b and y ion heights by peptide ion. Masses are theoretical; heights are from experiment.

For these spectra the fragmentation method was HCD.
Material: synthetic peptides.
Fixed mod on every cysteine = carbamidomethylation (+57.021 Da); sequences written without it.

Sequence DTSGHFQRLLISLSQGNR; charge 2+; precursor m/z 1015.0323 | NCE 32
[175.119, 19] y(1);
[346.183, 3] y(3);
[498.194, 6] b(5);
[561.274, 3] y(5);
[578.299, 2] b(10)(2+);
[634.841, 2] b(11)(2+);
[645.263, 4] b(6);
[674.358, 4] y(6);
[678.357, 4] b(12)(2+);
[761.390, 10] y(7);
[834.968, 4] y(14)(2+);
[863.479, 4] y(15)(2+);
[874.474, 7] y(8);
[906.995, 3] y(16)(2+);
[927.977, 2] b(17)(2+);
[929.422, 3] b(8);
[957.519, 100] y(17)(2+);
[987.558, 5] y(9);
[1042.506, 2] b(9);
[1100.642, 7] y(10);
[1155.591, 3] b(10);
[1268.675, 6] b(11);
[1468.791, 3] b(13);
[1854.946, 3] b(17)

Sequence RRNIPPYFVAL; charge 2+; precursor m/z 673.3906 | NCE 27
[132.102, 7] y(1);
[203.139, 16] y(2);
[427.252, 8] b(3);
[449.256, 17] b(7)(2+);
[522.791, 45] b(8)(2+);
[540.336, 28] b(4);
[572.325, 91] b(9)(2+);
[607.843, 100] b(10)(2+);
[806.445, 46] y(7);
[1189.673, 7] y(10)

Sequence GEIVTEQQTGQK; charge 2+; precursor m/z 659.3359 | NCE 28
[147.113, 8] y(1);
[187.071, 21] b(2);
[275.171, 2] y(2);
[300.155, 60] b(3);
[332.193, 10] y(3);
[399.224, 16] b(4);
[409.704, 1] y(7)(2+);
[433.241, 11] y(4);
[460.228, 5] y(8)(2+);
[500.271, 5] b(5);
[509.762, 9] y(9)(2+);
[561.299, 8] y(5);
[566.304, 6] y(10)(2+);
[629.314, 3] b(6);
[689.358, 19] y(6);
[757.373, 2] b(7);
[818.400, 28] y(7);
[885.431, 2] b(8);
[919.448, 100] y(8);
[986.479, 2] b(9);
[1018.516, 44] y(9);
[1131.600, 3] y(10);
[1171.559, 2] b(11)

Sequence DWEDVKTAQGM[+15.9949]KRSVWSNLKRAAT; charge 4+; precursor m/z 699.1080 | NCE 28
[120.066, 17] y(1);
[302.114, 62] b(2);
[330.214, 8] y(6)(2+);
[387.235, 3] y(7)(2+);
[430.751, 6] y(8)(2+);
[431.156, 13] b(3);
[523.791, 5] y(9)(2+);
[546.183, 22] b(4);
[546.336, 16] y(5);
[574.314, 4] y(15)(3+);
[617.000, 6] y(16)(3+);
[640.679, 13] y(17)(3+);
[645.251, 5] b(5);
[674.362, 60] y(18)(3+);
[717.060, 77] y(19)(3+);
[750.083, 40] y(20)(3+);
[773.463, 8] y(7);
[788.425, 68] y(21)(3+);
[831.439, 100] y(22)(3+);
[860.495, 9] y(8);
[860.967, 6] y(15)(2+);
[874.394, 4] b(7);
[874.425, 4] b(15)(2+);
[924.997, 6] y(16)(2+);
[960.515, 7] y(17)(2+);
[1011.039, 9] y(18)(2+)

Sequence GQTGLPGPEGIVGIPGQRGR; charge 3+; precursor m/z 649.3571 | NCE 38
[175.119, 32] y(1);
[186.087, 11] b(2);
[287.135, 2] b(3);
[335.691, 2] y(6)(2+);
[457.241, 4] b(5);
[470.278, 4] y(9)(2+);
[555.331, 15] y(11)(2+);
[619.852, 3] y(12)(2+);
[668.378, 13] y(13)(2+);
[670.374, 10] y(6);
[696.889, 19] y(14)(2+);
[745.415, 100] y(15)(2+);
[783.458, 3] y(7);
[830.468, 12] y(17)(2+);
[840.480, 5] y(8);
[880.992, 8] y(18)(2+);
[1335.749, 3] y(13)

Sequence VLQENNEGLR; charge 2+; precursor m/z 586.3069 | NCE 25
[175.119, 10] y(1);
[213.160, 43] b(2);
[288.203, 4] y(2);
[341.218, 20] b(3);
[345.224, 17] y(3);
[351.680, 1] y(6)(2+);
[470.261, 6] b(4);
[474.267, 8] y(4);
[480.231, 100] y(8)(2+);
[536.773, 43] y(9)(2+);
[584.304, 2] b(5);
[588.310, 11] y(5);
[698.347, 1] b(6);
[702.353, 33] y(6);
[827.389, 2] b(7);
[831.396, 73] y(7);
[884.411, 1] b(8);
[959.454, 94] y(8);
[997.495, 1] b(9);
[1072.538, 7] y(9)

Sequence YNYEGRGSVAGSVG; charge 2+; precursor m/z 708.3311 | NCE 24
[175.108, 81] y(2);
[262.140, 16] y(3);
[278.114, 98] b(2);
[319.161, 23] y(4);
[390.198, 29] y(5);
[441.177, 19] b(3);
[489.267, 6] y(6);
[513.736, 11] b(9)(2+);
[549.254, 19] b(10)(2+);
[569.778, 13] y(12)(2+);
[570.219, 6] b(4);
[577.765, 20] b(11)(2+);
[621.281, 88] b(12)(2+);
[626.799, 5] y(13)(2+);
[670.815, 34] b(13)(2+);
[783.342, 10] b(6);
[840.363, 4] b(7);
[846.443, 34] y(10);
[927.396, 16] b(8);
[975.485, 31] y(11);
[1026.464, 70] b(9);
[1097.501, 67] b(10);
[1138.549, 60] y(12);
[1154.522, 41] b(11);
[1241.555, 100] b(12);
[1252.592, 6] y(13)

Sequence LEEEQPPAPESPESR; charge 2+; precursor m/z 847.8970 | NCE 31
[175.119, 5] y(1);
[243.134, 17] b(2);
[262.151, 5] y(2);
[372.177, 10] b(3);
[401.190, 6] y(7)(2+);
[485.235, 6] y(9)(2+);
[488.246, 4] y(4);
[501.219, 9] b(4);
[533.762, 75] y(10)(2+);
[575.278, 12] y(5);
[629.278, 6] b(5);
[801.374, 38] y(7);
[872.411, 5] y(8);
[969.464, 30] y(9);
[1066.516, 100] y(10);
[1194.575, 5] y(11);
[1323.618, 4] y(12)

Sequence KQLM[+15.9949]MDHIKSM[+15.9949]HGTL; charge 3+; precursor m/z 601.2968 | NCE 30
[132.102, 36] y(1);
[233.150, 35] y(2);
[427.230, 11] y(4);
[450.707, 44] b(7)(2+);
[507.249, 13] b(8)(2+);
[520.271, 36] y(9)(2+);
[571.296, 19] b(9)(2+);
[661.297, 15] y(6);
[716.823, 18] y(12)(2+);
[756.860, 35] b(12)(2+);
[763.348, 20] b(6);
[773.365, 100] y(13)(2+);
[785.370, 17] b(13)(2+);
[789.392, 45] y(7);
[837.394, 85] y(14)(2+);
[900.407, 16] b(7);
[902.476, 18] y(8)

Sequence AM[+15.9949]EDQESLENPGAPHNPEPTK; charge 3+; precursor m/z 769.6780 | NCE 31
[147.113, 23] y(1);
[219.080, 55] b(2);
[248.160, 7] y(2);
[345.213, 57] y(3);
[348.122, 22] b(3);
[411.709, 9] y(7)(2+);
[460.235, 37] y(8)(2+);
[463.149, 17] b(4);
[495.754, 6] y(9)(2+);
[524.265, 7] y(10)(2+);
[571.309, 46] y(5);
[572.791, 80] y(11)(2+);
[591.208, 6] b(5);
[629.812, 19] y(12)(2+);
[685.352, 32] y(6);
[694.334, 14] y(13)(2+);
[720.250, 10] b(6);
[750.876, 8] y(14)(2+);
[794.392, 29] y(15)(2+);
[807.283, 5] b(7);
[822.410, 9] y(7);
[858.913, 12] y(16)(2+);
[919.463, 100] y(8);
[922.942, 6] y(17)(2+);
[980.456, 8] y(18)(2+);
[990.500, 13] y(9);
[1044.977, 7] y(19)(2+);
[1047.522, 18] y(10);
[1144.575, 76] y(11);
[1258.617, 18] y(12);
[1387.660, 6] y(13)